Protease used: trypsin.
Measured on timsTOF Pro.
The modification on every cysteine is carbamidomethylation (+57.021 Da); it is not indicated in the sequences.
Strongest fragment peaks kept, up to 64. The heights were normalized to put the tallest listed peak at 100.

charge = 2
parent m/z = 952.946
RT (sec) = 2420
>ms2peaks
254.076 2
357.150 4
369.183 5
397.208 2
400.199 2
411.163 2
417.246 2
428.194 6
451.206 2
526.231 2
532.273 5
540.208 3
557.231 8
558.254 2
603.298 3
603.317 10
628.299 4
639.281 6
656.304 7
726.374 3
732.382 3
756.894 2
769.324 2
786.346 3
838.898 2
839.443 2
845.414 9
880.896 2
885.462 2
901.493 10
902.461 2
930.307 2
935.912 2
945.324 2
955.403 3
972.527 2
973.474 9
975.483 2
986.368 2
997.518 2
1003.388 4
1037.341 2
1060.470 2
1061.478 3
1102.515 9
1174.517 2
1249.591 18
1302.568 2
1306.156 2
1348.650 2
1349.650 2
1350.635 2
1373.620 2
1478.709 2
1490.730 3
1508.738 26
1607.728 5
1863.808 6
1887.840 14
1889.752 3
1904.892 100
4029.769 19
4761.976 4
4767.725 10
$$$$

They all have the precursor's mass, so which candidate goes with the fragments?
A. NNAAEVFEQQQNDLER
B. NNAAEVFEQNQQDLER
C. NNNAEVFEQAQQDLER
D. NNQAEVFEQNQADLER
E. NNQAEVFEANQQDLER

D, that is, NNQAEVFEQNQADLER. The number of matched b and y ions is 4 for A, 4 for B, 4 for C, 17 for D and 12 for E.

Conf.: near certain, 99%
Peak annotations:
* 357.150 = b3
* 411.163 = b4-NH3
* 417.246 = y3
* 428.194 = b4
* 532.273 = y4
* 540.208 = b5-NH3
* 557.231 = b5
* 603.317 = y5
* 639.281 = b6-NH3
* 656.304 = b6
* 786.346 = b7-NH3
* 838.898 = y14²⁺
* 845.414 = y7
* 973.474 = y8
* 1060.470 = b9
* 1102.515 = y9
* 1174.517 = b10
* 1249.591 = y10
* 1302.568 = b11
* 1348.650 = y11
* 1349.650 = y11 iso1
* 1373.620 = b12